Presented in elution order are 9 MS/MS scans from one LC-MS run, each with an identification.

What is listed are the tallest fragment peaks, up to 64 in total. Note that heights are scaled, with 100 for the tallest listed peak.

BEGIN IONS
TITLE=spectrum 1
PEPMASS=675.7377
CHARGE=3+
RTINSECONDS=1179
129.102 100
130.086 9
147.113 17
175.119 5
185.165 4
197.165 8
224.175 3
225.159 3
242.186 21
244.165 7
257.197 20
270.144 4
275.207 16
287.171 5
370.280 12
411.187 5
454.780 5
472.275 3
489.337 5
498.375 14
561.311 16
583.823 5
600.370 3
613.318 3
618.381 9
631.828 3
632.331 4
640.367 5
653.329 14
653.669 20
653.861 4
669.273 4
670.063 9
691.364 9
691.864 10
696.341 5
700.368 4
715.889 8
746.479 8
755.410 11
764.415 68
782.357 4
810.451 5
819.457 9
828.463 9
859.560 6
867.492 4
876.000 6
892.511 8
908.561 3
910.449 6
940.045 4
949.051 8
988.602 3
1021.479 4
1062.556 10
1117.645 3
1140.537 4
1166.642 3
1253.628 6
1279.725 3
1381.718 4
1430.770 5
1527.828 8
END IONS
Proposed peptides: {"KLKKPPTDEELKETIKK": "99%"}
Precursor mass error: +1.5 ppm; Intensity explained: 74%; Taxon: Homo sapiens; Order not shown by the fragments: P6-D8
Annotation:
y1-18: 129.102
y1-17: 130.086
y1: 147.113
b2-18: 224.175
b2-17: 225.159
b2: 242.186
y2-18: 257.197
y2: 275.207
b3: 370.280
int PPTD: 411.187
b8^2: 454.780
int LKET: 472.275
y4: 489.337
b4: 498.375
b10^2: 583.823
y5-18: 600.370
y5: 618.381
b11^2: 640.367
int PPTDEE: 669.273
precursor-17^3: 670.063
y12^2: 715.889
y6: 746.479
y13-18^2: 755.410
y13^2: 764.415
b14-18^2: 810.451
b14^2: 819.457
y14^2: 828.463
y7: 859.560
b15-17^2: 867.492
b15^2: 876.000
y15^2: 892.511
b8: 908.561
b16^2: 940.045
y16^2: 949.051
y8: 988.602
y9: 1117.645
b10: 1166.642
b11: 1279.725
y12: 1430.770
y13: 1527.828

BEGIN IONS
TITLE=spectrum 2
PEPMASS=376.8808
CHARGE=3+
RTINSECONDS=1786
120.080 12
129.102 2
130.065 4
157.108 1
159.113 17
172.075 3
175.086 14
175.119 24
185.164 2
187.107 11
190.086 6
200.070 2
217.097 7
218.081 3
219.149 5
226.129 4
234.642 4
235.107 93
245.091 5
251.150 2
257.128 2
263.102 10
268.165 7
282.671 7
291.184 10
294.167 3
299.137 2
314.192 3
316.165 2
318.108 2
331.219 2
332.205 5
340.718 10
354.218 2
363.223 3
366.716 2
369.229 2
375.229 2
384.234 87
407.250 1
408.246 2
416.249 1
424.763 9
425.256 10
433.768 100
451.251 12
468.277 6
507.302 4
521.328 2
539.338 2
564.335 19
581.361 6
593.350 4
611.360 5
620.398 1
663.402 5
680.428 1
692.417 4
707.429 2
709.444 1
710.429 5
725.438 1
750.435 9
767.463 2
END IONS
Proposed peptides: {"DFVSVLHRR": "99%"}
Precursor mass error: +0.5 ppm; Intensity explained: 83%; Taxon: Homo sapiens; Order not shown by the fragments: none
Annotation:
immonium F: 120.080
y1-18: 157.108
int VS-28: 159.113
y1: 175.119
int VS: 187.107
y3-17^2: 226.129
y3^2: 234.642
a2: 235.107
b2-18: 245.091
int LH: 251.150
b2: 263.102
y4-17^2: 282.671
y4^2: 291.184
int HR: 294.167
y2-17: 314.192
y2: 331.219
y5-17^2: 332.205
y5^2: 340.718
y6-18^2: 375.229
y6^2: 384.234
int LHR: 407.250
y7-18^2: 424.763
y7-17^2: 425.256
y7^2: 433.768
y3-17: 451.251
y3: 468.277
y8^2: 507.302
y4-17: 564.335
y4: 581.361
y5-17: 663.402
y5: 680.428
y6-17: 750.435
y6: 767.463

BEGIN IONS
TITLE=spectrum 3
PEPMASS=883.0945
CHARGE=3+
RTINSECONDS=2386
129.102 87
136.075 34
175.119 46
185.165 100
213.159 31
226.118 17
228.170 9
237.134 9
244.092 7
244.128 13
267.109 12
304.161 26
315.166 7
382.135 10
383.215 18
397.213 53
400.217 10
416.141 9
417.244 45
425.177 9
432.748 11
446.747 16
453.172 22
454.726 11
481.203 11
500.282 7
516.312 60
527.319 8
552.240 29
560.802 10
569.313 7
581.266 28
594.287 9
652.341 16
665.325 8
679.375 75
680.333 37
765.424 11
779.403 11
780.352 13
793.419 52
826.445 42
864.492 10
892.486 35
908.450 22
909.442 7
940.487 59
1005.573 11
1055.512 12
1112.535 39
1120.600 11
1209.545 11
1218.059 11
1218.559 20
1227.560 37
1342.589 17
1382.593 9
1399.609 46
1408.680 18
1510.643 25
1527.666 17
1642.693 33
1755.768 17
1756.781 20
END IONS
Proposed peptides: {"IVKADEHVIDQGDDGDNFYVIER": "99%"}
Precursor mass error: +2.1 ppm; Intensity explained: 75%; Taxon: Homo sapiens; Order not shown by the fragments: I1-V2, K3-D5, E6-H7
Annotation:
immonium Y: 136.075
y1: 175.119
a2: 185.165
b2: 213.159
int VK: 228.170
int HV: 237.134
int DQ: 244.092
int EH: 267.109
y2: 304.161
int KAD: 315.166
int DEH: 382.135
b7^2: 397.213
y3-17: 400.217
int DQGD: 416.141
y3: 417.244
b8^2: 446.747
int ADEH: 453.172
int DEHV: 481.203
y4: 516.312
b5: 527.319
b10^2: 560.802
y5: 679.375
a7: 765.424
b7: 793.419
y6: 826.445
a8: 864.492
b8: 892.486
y7: 940.487
b9: 1005.573
y8: 1055.512
y9: 1112.535
b10: 1120.600
y10-18: 1209.545
y21^2: 1218.059
y21^2+i: 1218.559
y10: 1227.560
y11: 1342.589
y12-17: 1382.593
y12: 1399.609
y13-17: 1510.643
y13: 1527.666
y14: 1642.693
y15: 1755.768
y15+i: 1756.781

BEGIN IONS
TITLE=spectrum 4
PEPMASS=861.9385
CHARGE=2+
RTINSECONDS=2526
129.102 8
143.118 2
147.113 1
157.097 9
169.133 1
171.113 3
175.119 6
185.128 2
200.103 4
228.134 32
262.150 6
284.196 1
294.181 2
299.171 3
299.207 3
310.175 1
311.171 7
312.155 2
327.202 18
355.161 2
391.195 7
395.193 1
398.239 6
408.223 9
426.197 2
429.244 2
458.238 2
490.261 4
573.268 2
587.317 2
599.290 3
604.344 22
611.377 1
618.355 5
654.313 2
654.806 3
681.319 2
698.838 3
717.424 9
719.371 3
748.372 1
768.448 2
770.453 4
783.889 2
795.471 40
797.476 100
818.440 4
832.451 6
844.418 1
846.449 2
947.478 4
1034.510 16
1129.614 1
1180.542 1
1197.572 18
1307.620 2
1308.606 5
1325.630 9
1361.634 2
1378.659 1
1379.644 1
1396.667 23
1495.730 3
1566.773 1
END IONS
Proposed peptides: {"(+43.01)-IAVAQYSDDVKVESR": "99%"}
Precursor mass error: +2.3 ppm; Intensity explained: 50%; Taxon: Homo sapiens; Order not shown by the fragments: none
Annotation:
a1: 129.102
int AV-28: 143.118
b1: 157.097
int AV: 171.113
y1: 175.119
int AQ: 200.103
b2: 228.134
y2: 262.150
int VAQ: 299.171
a3: 299.207
b3: 327.202
y3: 391.195
b4: 398.239
y4: 490.261
y10^2: 599.290
y5: 618.355
y11-18^2: 654.313
y11-17^2: 654.806
y12^2: 698.838
y6: 717.424
y13^2: 748.372
y14^2: 783.889
y7: 832.451
y8: 947.478
y9: 1034.510
y10-17: 1180.542
y10: 1197.572
y11-18: 1307.620
y11-17: 1308.606
y11: 1325.630
y12-18: 1378.659
y12-17: 1379.644
y12: 1396.667
y13: 1495.730
y14: 1566.773

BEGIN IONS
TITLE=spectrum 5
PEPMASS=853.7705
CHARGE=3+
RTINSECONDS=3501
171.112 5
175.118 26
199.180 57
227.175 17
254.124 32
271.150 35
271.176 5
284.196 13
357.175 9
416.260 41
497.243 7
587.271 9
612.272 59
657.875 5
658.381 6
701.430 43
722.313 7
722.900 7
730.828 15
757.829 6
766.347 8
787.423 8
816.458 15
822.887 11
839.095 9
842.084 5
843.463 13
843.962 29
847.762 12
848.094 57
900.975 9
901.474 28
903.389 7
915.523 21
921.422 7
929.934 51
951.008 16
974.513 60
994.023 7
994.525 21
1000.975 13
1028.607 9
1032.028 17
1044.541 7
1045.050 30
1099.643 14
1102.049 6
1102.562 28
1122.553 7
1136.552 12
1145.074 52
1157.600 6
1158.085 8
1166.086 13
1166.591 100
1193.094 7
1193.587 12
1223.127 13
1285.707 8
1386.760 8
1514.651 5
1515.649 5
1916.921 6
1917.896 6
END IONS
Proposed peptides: {"NRPEDYQGGRTGEAIVDAALSALR": "99%"}
Precursor mass error: +2.3 ppm; Intensity explained: 58%; Taxon: Homo sapiens; Order not shown by the fragments: P3-E4, Y6-Q7, G8-R10, G12-E13, L20-A22
Annotation:
y1: 175.118
b2-17: 254.124
b2: 271.150
y2-17: 271.176
int AIV: 284.196
int VDAA: 357.175
b4: 497.243
b10^2: 587.271
b5: 612.272
y7: 701.430
b13-17^2: 722.313
b13^2: 730.828
b14-17^2: 757.829
b14^2: 766.347
y8: 816.458
b15^2: 822.887
precursor-18^3: 847.762
precursor-17^3: 848.094
b7: 903.389
y9: 915.523
b17-17^2: 921.422
b17^2: 929.934
y19^2: 974.513
b19^2: 1000.975
y10: 1028.607
y20^2: 1032.028
y11: 1099.643
b22^2: 1136.552
y22^2: 1145.074
b23^2: 1193.094
b23^2+i: 1193.587
y23^2: 1223.127
y13: 1285.707
y14: 1386.760
b14-17: 1514.651
b14-17+i: 1515.649

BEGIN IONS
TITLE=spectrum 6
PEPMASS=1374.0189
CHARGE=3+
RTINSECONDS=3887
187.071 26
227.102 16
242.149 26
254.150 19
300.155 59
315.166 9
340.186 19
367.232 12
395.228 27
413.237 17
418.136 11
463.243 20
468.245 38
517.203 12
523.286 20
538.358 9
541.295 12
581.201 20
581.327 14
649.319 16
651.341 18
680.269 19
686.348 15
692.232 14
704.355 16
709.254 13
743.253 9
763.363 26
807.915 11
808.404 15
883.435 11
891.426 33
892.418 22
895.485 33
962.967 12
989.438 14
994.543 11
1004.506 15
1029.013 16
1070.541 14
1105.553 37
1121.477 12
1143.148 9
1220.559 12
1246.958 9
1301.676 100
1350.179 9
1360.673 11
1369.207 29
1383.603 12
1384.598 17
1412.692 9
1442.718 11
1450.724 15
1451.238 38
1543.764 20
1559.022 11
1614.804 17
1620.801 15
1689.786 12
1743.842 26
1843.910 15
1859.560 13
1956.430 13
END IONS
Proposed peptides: {"EGILQYC(+57.02)QEVYPELQITNVVEANQPVTIQNWC(+57.02)KR": "99%"}
Precursor mass error: +3.8 ppm; Intensity explained: 71%; Taxon: Homo sapiens; Order not shown by the fragments: E1-G2, C7-E9, P12-V20, N23-Q24, P25-V26, C32-R34
Annotation:
b2: 187.071
int PE: 227.102
int LQ: 242.149
b3: 300.155
int TNV: 315.166
int PEL: 340.186
b4-18: 395.228
b4: 413.237
int C(+57.02)QE: 418.136
y3: 463.243
int PELQ: 468.245
int C(+57.02)QEV: 517.203
b5-18: 523.286
b5: 541.295
int YC(+57.02)QE: 581.201
int PELQI: 581.327
y4: 649.319
y10^2: 651.341
b6-18: 686.348
b6: 704.355
y5: 763.363
y13^2: 807.915
y6: 891.426
y7: 1004.506
y18-17^2: 1070.541
y8: 1105.553
b9: 1121.477
b10: 1220.559
y10: 1301.676
y23-17^2: 1360.673
y23^2: 1369.207
b11: 1383.603
b11+i: 1384.598
y11-17: 1412.692
y24^2: 1450.724
y24^2+i: 1451.238
y12: 1543.764
y13: 1614.804
y14: 1743.842

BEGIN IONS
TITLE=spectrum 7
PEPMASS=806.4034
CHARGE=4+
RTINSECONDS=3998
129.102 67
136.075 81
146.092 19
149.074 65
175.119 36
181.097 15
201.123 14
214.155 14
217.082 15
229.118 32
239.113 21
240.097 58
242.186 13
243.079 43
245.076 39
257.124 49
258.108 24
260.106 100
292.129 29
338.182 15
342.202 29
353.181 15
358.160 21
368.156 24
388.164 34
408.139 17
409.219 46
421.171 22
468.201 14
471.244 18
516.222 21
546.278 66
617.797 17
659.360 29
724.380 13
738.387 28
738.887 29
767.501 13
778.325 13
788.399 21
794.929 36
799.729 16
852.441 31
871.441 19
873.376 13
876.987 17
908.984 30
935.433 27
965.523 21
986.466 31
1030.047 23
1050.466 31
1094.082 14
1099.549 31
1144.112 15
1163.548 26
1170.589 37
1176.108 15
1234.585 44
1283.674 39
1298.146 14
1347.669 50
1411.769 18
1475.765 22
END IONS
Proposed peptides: {"MQQQLDEYQELLDIKLALDM(+15.99)EIHAYR": "99%"}
Precursor mass error: +3.4 ppm; Intensity explained: 81%; Taxon: Homo sapiens; Order not shown by the fragments: M1-Q2, L5-E7
Annotation:
immonium Y: 136.075
y1: 175.119
int LD-28: 201.123
int DE-28: 217.082
int LD: 229.118
int QE-18: 240.097
int IK: 242.186
b2-17: 243.079
int DE: 245.076
int QQ: 257.124
int QE: 258.108
b2: 260.106
int YQ: 292.129
y2: 338.182
int LLD: 342.202
int LDE: 358.160
b3: 388.164
int DEY: 408.139
y3: 409.219
int EYQ: 421.171
int ELLD: 471.244
b4: 516.222
y4: 546.278
y10^2: 617.797
y5: 659.360
y12^2: 738.387
y12^2+i: 738.887
y6: 788.399
y13^2: 794.929
y14^2: 852.441
y7-64: 871.441
b7: 873.376
y15-64^2: 876.987
y15^2: 908.984
y7: 935.433
y16^2: 965.523
y8-64: 986.466
y17^2: 1030.047
y8: 1050.466
y18^2: 1094.082
y9-64: 1099.549
y9: 1163.548
y10-64: 1170.589
y10: 1234.585
y11-64: 1283.674
y11: 1347.669
y12-64: 1411.769
y12: 1475.765

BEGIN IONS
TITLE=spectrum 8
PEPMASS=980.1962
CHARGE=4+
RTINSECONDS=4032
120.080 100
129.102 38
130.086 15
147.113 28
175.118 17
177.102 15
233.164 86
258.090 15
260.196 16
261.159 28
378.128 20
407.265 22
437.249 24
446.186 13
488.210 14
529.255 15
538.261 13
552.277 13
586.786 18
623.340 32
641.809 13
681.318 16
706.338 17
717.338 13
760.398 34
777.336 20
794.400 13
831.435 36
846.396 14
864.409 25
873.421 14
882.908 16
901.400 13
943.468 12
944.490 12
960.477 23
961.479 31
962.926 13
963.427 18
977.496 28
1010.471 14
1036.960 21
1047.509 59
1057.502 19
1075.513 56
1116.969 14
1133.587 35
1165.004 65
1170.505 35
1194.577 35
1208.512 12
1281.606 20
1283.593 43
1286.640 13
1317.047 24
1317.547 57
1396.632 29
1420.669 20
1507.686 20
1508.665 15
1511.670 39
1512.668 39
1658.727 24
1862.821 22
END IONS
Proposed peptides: {"EGTFALRADNPLGC(+57.02)SPC(+57.02)FC(+57.02)SGLSHLC(+57.02)SELEDYVR": "99%"}
Precursor mass error: +7.1 ppm; Intensity explained: 41%; Taxon: Homo sapiens; Order not shown by the fragments: E1-D9, G13-C14, P16-F18, S20-L22, S23-H24, S27-E28, Y32-V33
Annotation:
immonium F: 120.080
y1: 175.118
y3: 437.249
b5-18: 488.210
b10-18^2: 529.255
b10^2: 538.261
y4: 552.277
b11^2: 586.786
y5: 681.318
y6: 794.400
y15^2: 882.908
b9-18: 943.468
b9: 961.479
y16^2: 962.926
y16^2+i: 963.427
y8: 1010.471
b10-18: 1057.502
b10: 1075.513
y19^2: 1165.004
y9: 1170.505
y20^2: 1208.512
y10: 1283.593
y22^2: 1317.047
y22^2+i: 1317.547
y12: 1507.686

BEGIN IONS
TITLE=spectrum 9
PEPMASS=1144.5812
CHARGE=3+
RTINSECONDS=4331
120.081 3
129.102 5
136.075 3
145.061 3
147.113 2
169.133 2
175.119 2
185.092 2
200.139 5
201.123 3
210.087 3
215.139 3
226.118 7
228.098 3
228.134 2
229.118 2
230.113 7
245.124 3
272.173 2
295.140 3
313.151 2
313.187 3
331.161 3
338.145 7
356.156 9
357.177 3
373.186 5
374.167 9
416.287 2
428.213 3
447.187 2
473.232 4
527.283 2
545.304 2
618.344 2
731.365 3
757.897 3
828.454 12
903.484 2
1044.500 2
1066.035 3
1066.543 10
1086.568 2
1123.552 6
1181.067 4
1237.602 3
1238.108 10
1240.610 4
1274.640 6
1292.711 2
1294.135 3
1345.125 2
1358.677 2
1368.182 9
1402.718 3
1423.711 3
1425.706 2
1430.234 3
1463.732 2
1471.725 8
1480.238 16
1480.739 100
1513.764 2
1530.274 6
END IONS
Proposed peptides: {"(+43.01)-TTQVPQFILDDFIQNDRAAEC(+57.02)NIVVTQPR": "90%"}
Precursor mass error: +8.1 ppm; Intensity explained: 25%; Taxon: Homo sapiens; Order not shown by the fragments: T2-Q3, P5-F7, F12-D16, R17-E20, C21-Q27
Annotation:
immonium F: 120.081
b1: 145.061
y1: 175.119
b2-18: 228.098
y2: 272.173
b3-18: 356.156
int PQF: 373.186
b3: 374.167
b4: 473.232
y18^2: 1066.035
y9: 1086.568
y19^2: 1123.552
y20^2: 1181.067
y21^2: 1237.602
y22^2: 1294.135
y23-18^2: 1358.677
y25-17^2: 1471.725
y25^2: 1480.238
y13: 1513.764

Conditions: Sampled organism(s): Homo sapiens. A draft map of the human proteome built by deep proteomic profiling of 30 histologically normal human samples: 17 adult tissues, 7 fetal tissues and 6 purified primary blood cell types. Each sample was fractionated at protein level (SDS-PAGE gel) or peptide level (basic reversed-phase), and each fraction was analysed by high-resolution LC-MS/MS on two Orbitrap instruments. Recorded for this sample: clinical group: histologically normal; time: fetal; material: testis; extract: basic reversed-phase peptide fractionation; method: basic reversed-phase fractionation, LTQ Orbitrap Elite; fraction: 25. Enzymatic digestion was performed using trypsin. Peptides were fragmented with HCD.